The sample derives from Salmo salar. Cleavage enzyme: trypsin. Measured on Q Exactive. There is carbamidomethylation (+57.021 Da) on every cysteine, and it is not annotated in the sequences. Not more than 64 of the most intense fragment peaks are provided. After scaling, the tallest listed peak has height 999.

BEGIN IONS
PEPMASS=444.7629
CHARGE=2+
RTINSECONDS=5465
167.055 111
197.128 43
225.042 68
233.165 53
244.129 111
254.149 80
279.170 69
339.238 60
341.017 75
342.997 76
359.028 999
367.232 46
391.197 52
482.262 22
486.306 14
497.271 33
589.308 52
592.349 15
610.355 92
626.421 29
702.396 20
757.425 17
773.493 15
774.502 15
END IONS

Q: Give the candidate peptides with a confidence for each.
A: KDPVGLFL 98%

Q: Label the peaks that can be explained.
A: 279.170 (y2); 244.129 (b2); 497.271 (b5); 610.355 (b6); 757.425 (b7); 592.349 (b6-H2O)